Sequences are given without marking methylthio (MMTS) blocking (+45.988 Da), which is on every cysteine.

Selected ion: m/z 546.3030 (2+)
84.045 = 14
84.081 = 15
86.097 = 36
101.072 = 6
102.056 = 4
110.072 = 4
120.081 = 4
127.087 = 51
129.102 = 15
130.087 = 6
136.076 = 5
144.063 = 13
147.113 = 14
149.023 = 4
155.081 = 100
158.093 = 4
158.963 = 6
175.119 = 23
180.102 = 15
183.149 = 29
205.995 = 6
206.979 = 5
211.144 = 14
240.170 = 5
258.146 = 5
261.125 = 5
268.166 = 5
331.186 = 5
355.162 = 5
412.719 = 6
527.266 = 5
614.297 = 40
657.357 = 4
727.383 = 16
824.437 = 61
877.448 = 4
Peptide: GPLPLSSQHR (0.99)
Mods: none
Precursor error: +2.8 ppm
Matched intensity: 75%
Bonds covered: 6 of 9
Source protein: Matrin-3 (MATR3, P43243)
Residues: 93-102
Organism: Homo sapiens
Observed mass: 1090.591 Da
What each peak is: 175.119 y1, 527.266 y4, 614.297 y5, 727.383 y6, 824.437 y7, 412.719 y7 2+, 155.081 b2, 268.166 b3, 158.093 y1-NH3, 127.087 a2, 240.170 a3, 183.149 internal-PL-CO, 211.144 internal-PL, 84.045 immonium Q-NH3, 86.097 immonium L/I, 101.072 immonium Q, 110.072 immonium H

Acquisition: Origin (species): Homo sapiens. The sample: strain: MV4-11; material: nuclear extract of leukemia cells; treatment: anti-BRD4 pull-down; extract: BRD4 immunopurification, on-bead digest. The proteins were cleaved with trypsin. The peptide ions were fragmented by HCD; the mass spectrometer was Q Exactive.